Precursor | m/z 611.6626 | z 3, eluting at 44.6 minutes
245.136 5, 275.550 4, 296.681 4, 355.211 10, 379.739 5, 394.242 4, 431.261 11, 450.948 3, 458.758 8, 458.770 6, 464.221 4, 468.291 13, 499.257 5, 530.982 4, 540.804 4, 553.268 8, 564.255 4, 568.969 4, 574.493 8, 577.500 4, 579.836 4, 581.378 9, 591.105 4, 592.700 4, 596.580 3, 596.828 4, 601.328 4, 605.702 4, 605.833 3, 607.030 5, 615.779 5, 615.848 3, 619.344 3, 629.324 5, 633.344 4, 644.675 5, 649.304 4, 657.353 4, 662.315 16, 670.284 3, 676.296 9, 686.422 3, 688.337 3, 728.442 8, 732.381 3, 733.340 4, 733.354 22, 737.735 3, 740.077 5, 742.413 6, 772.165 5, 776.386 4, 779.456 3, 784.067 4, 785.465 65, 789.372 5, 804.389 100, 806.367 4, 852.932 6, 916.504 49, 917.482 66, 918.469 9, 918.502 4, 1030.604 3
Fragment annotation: 355.211 is y3; 468.291 is y4; 581.378 is y5; 728.442 is y6; 785.465 is y7; 916.504 is y8; 458.758 is y8^2; 852.932 is y16^2; 499.257 is b5; 662.315 is b6; 733.354 is b7; 804.389 is b8; 917.482 is b9; 553.268 is b11^2
Best match: KPDGTYAAIMGFILAHK (almost certain, 99%)
Molecular formula: C85H133N21O22S | Precursor error: +0.3 ppm | Share of listed intensity explained: 63% | Neutral mass: 1831.966 Da | Order taken from the database: P2-T5, A15-K17

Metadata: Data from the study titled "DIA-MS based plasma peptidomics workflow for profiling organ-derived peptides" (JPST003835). The sample is from Mus musculus. Sample details: material: liver; extract: endogenous peptide extract. The peptides were not produced by a protease digestion step. Recorded on timsTOF HT.